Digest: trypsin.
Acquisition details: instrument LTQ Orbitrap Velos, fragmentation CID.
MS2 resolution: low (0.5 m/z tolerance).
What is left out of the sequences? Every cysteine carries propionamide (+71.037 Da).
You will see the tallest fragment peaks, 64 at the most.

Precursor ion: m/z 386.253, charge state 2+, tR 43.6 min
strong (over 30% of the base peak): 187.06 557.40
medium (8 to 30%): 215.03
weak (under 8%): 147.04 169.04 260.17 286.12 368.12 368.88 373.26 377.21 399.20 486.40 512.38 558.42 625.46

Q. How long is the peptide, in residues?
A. It contains 7 residues.

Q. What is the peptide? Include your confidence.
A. DVALLIK (prob. 99%)

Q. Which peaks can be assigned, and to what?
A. y1 (147.04), y2 (260.17), y3 (373.26), y4 (486.40), y5 (557.40), b2 (215.03), b3 (286.12), b4 (399.20), b5 (512.38), b6 (625.46), a2 (187.06), precursor-H2O(2+) (377.21), y5 isotope (558.42)

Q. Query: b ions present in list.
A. b2, b3, b4, b5 and b6.

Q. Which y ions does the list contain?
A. y1, y2, y3, y4 and y5.